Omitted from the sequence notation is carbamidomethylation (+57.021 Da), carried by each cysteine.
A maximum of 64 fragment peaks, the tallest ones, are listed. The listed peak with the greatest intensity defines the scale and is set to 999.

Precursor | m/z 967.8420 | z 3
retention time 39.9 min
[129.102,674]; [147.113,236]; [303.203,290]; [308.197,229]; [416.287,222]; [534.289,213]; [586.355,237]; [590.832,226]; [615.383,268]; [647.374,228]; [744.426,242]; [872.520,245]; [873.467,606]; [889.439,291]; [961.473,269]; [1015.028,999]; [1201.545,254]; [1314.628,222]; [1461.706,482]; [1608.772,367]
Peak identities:
- y1, 147.11
- y3, 303.20
- y4, 416.29
- y6, 615.38
- y6^2, 308.20
- y7, 744.43
- y8, 872.52
- y13, 1461.71
- y14, 1608.77
- y18^2, 1015.03
- b2^2, 129.10
- b5, 586.36
- b8, 873.47
- b10^2, 534.29
- b11^2, 590.83
- b12^2, 647.37
Best match: KKETVSEAPPLLFSDEEEKEAQLGVK 0.99
Calculated mass: 2900.5019 Da
Precursor error: +0.8 ppm
Explained intensity: 85%
Bonds covered: 13 of 25
Neutral mass: 2900.504 Da
Stretches of unproven order: E3-V5, S6-A8, S14-E18, A21-Q22, G24-V25

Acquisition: Taxon: Homo sapiens. Recorded for this sample: clinical group: histologically normal; time: fetal; material: testis; extract: basic reversed-phase peptide fractionation; method: basic reversed-phase fractionation, LTQ Orbitrap Elite; fraction: 22. enzyme=trypsin. MS/MS fragmentation: HCD.